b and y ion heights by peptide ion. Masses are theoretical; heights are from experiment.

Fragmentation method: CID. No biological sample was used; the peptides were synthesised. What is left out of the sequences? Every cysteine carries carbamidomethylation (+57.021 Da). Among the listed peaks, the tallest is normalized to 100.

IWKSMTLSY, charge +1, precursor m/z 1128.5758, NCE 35
860.470 = 100% "b7"
947.502 = 72% "b8"
829.412 = 29% "y7"
747.386 = 28% "b6"
646.338 = 13% "b5"
515.298 = 9% "b4"
1015.492 = 5% "y8"
428.266 = 3% "b3"
701.317 = 3% "y6"

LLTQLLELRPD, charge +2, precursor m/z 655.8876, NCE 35
1080.678 = 100% "b9"
540.842 = 45% "b9^2"
231.098 = 31% "y2"
387.199 = 22% "y3"
924.576 = 20% "b8"
742.409 = 16% "y6"
629.325 = 14% "y5"
500.283 = 11% "y4"
569.366 = 10% "b5"
811.492 = 9% "b7"
542.803 = 8% "y9^2"
682.450 = 8% "b6"
855.493 = 7% "y7"
1084.600 = 4% "y9"
456.282 = 2% "b4"
589.369 = 2% "b10^2"
599.346 = 2% "y10^2"
983.552 = 2% "y8"
227.175 = 1% "b2"
428.250 = 1% "y7^2"

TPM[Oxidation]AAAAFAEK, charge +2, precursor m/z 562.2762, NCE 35
511.752 = 100% "y10^2"
463.226 = 58% "y9^2"
707.372 = 44% "y7"
778.409 = 44% "y8"
636.335 = 43% "y6"
925.445 = 29% "y9"
494.261 = 14% "y4"
488.217 = 13% "b5"
417.180 = 12% "b4"
347.193 = 9% "y3"
199.108 = 5% "b2"
346.143 = 5% "b3"
777.360 = 5% "b8"
977.440 = 5% "b10"
276.155 = 4% "y2"
630.292 = 4% "b7"
848.397 = 3% "b9"
565.298 = 2% "y5"

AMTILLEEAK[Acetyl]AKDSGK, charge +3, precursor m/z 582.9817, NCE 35
772.427 = 100% "b7"
665.864 = 47% "y12^2"
609.322 = 31% "y11^2"
722.406 = 19% "y13^2"
552.780 = 12% "y10^2"
203.085 = 6% "b2"
291.166 = 6% "y3"
388.219 = 5% "y7^2"
423.738 = 5% "y8^2"
488.259 = 5% "y9^2"
304.133 = 3% "b3"
530.301 = 3% "b5"
838.450 = 3% "y15^2"
406.193 = 2% "y4"
417.217 = 2% "b4"
643.385 = 2% "b6"
671.376 = 1% "b12^2"
775.431 = 1% "y7"
972.507 = 1% "b9"

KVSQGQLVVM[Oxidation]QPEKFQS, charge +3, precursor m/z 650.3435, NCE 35
784.927 = 100% "b14^2"
858.461 = 83% "b15^2"
607.832 = 70% "b11^2"
922.490 = 58% "b16^2"
840.494 = 28% "b8"
910.964 = 28% "y16^2"
735.367 = 25% "y6"
628.341 = 18% "b6"
720.879 = 18% "b13^2"
638.314 = 15% "y5"
939.562 = 15% "b9"
543.802 = 12% "b10^2"
470.285 = 10% "b9^2"
555.268 = 10% "y9^2"
741.425 = 10% "b7"
863.426 = 10% "y7"
420.751 = 8% "b8^2"
505.734 = 8% "y8^2"
817.914 = 8% "y14^2"
1086.598 = 8% "b10"
368.187 = 5% "y6^2"
381.177 = 5% "y3"
500.283 = 5% "b5"
509.272 = 5% "y4"
1010.461 = 5% "y8"
234.108 = 3% "y2"
371.216 = 3% "b7^2"
753.885 = 3% "y13^2"

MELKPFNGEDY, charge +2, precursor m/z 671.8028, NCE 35
581.266 = 100% "b10^2"
841.336 = 82% "y7"
1082.515 = 54% "y9"
261.090 = 49% "b2"
1046.498 = 49% "b9"
374.174 = 43% "b3"
969.431 = 41% "y8"
297.108 = 31% "y2"
502.269 = 20% "b4"
860.433 = 20% "b7"
746.391 = 19% "b6"
1161.525 = 17% "b10"
597.215 = 12% "y5"
541.761 = 10% "y9^2"
523.752 = 9% "b9^2"
483.172 = 7% "y4"
917.455 = 7% "b8"
1211.558 = 7% "y10"
606.283 = 5% "y10^2"
426.151 = 2% "y3"
599.322 = 2% "b5"
744.284 = 2% "y6"
373.699 = 1% "b6^2"
485.219 = 1% "y8^2"

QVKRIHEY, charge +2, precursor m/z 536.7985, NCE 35
446.262 = 100% "b7^2"
845.463 = 20% "y6"
423.235 = 19% "y6^2"
448.183 = 17% "y3"
762.473 = 17% "b6"
182.081 = 16% "y1"
512.330 = 15% "b4"
381.740 = 13% "b6^2"
625.414 = 9% "b5"
717.368 = 9% "y5"
311.124 = 7% "y2"
472.769 = 7% "y7^2"
891.516 = 5% "b7"
561.267 = 4% "y4"
228.134 = 3% "b2"
281.137 = 3% "y4^2"
356.229 = 3% "b3"
359.188 = 3% "y5^2"
944.531 = 1% "y7"

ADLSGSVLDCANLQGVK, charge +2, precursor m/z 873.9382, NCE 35
1117.567 = 100% "y10"
1004.483 = 86% "y9"
889.456 = 31% "y8"
658.388 = 24% "y6"
743.393 = 18% "b8"
1216.635 = 18% "y11"
630.309 = 16% "b7"
729.425 = 14% "y7"
858.420 = 13% "b9"
1360.689 = 12% "y13"
1444.674 = 12% "b14"
1600.764 = 12% "b16"
724.364 = 11% "y14^2"
780.906 = 11% "y15^2"
303.203 = 10% "y3"
431.261 = 10% "y4"
1316.615 = 10% "b13"
544.345 = 9% "y5"
1089.488 = 8% "b11"
1303.667 = 8% "y12"
1203.531 = 6% "b12"
1018.451 = 5% "b10"
444.209 = 3% "b5"
531.241 = 3% "b6"
1447.721 = 3% "y14"
387.187 = 2% "b4"
559.287 = 2% "y10^2"
680.848 = 2% "y13^2"
1501.695 = 2% "b15"

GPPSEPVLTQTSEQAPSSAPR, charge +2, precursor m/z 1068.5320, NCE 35
614.326 = 100% "y6"
1668.855 = 96% "y16"
1359.650 = 73% "y13"
1130.544 = 47% "y11"
685.363 = 42% "y7"
1029.496 = 38% "y10"
1472.734 = 38% "y14"
1258.602 = 35% "y12"
1522.738 = 30% "b15"
991.495 = 29% "y19^2"
813.421 = 28% "y8"
777.414 = 27% "b8"
834.931 = 25% "y16^2"
468.209 = 23% "b5"
1006.520 = 15% "b10"
942.464 = 14% "y9"
664.330 = 12% "b7"
1451.701 = 12% "b14"
878.462 = 11% "b9"
1040.021 = 11% "y20^2"
1981.983 = 10% "y19"
1323.643 = 9% "b13"
942.969 = 8% "y18^2"
1107.568 = 7% "b11"
1864.892 = 7% "b19"
517.273 = 6% "y5"
1571.802 = 6% "y15"
899.453 = 5% "y17^2"
343.209 = 4% "y3"
1797.898 = 4% "y17"
1884.930 = 4% "y18"
430.241 = 3% "y4"
736.871 = 3% "y14^2"
1194.600 = 3% "b12"
565.262 = 2% "b6"
680.329 = 2% "y13^2"
1793.855 = 2% "b18"
1706.823 = 1% "b17"

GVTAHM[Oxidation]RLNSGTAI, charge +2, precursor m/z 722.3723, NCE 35
656.825 = 100% "b13^2"
621.306 = 49% "b12^2"
644.327 = 22% "y12^2"
978.504 = 19% "y9"
562.283 = 16% "y6"
996.504 = 16% "b9"
558.285 = 15% "y10^2"
542.272 = 14% "b10^2"
882.461 = 14% "b8"
1115.563 = 14% "y10"
466.241 = 10% "b5"
570.783 = 10% "b11^2"
831.468 = 10% "y8"
593.803 = 9% "y11^2"
498.756 = 8% "b9^2"
448.240 = 6% "y5"
613.276 = 6% "b6"
769.377 = 5% "b7"
675.367 = 3% "y7"
258.145 = 2% "b3"
1140.558 = 2% "b11"
1186.600 = 2% "y11"
693.862 = 1% "y13^2"
1083.536 = 1% "b10"
1287.647 = 1% "y12"

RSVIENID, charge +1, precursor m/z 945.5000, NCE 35
812.462 = 100% "b7"
585.336 = 58% "b5"
699.378 = 55% "b6"
456.293 = 7% "b4"
603.298 = 6% "y5"
343.209 = 3% "b3"
702.367 = 3% "y6"
789.399 = 1% "y7"

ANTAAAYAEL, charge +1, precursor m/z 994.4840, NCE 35
863.389 = 100% "b9"
734.347 = 33% "b8"
663.310 = 16% "b7"
637.319 = 9% "y6"
500.246 = 8% "b6"
566.282 = 7% "y5"
809.404 = 6% "y8"
708.356 = 4% "y7"
495.245 = 3% "y4"
429.209 = 2% "b5"
332.182 = 1% "y3"